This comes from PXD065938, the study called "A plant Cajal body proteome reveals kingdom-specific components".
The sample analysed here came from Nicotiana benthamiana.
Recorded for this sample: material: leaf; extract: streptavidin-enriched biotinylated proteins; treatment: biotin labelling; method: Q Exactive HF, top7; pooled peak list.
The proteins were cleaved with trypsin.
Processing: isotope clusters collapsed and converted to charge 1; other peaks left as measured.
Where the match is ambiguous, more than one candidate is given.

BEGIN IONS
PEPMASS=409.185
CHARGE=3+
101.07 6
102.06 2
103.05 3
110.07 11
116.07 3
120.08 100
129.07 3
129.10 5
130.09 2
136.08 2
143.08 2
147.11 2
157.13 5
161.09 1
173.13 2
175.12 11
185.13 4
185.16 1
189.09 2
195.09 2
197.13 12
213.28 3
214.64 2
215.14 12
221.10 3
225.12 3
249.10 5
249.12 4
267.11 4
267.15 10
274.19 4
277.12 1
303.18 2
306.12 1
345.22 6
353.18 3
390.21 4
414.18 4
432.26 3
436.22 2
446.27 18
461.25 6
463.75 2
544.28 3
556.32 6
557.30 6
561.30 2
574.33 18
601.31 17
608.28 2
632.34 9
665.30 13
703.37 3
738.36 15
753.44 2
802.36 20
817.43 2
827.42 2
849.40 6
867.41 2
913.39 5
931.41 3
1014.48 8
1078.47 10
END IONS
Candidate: FFEHGM[Oxidation]ASQR, 99%
Chemical formula: C53H76N16O16S
Backbone bonds with an ion: 9 of 9
Explained peaks: F immonium = 120.08 | y7 = 802.36 | y6-CH4SO = 601.31 | y7-CH4SO = 738.36 | y6 = 665.30 | y1 = 175.12 | H immonium = 110.07 | y9 = 1078.47 | a2 = 267.15 | y9-CH4SO = 1014.48 | y4 = 461.25 | Q immonium = 101.07 | y8-H2O = 913.39 | EH-H2O internal = 249.10 | EH internal = 267.11 | y3 = 390.21 | FEH internal = 414.18 | FE-CO internal = 249.12 | y8 = 931.41 | y5-CH4SO = 544.28 | y2 = 303.18 | HG internal = 195.09 | E immonium = 102.06 | y8-CH4SO = 867.41 | y5 = 608.28 | FE internal = 277.12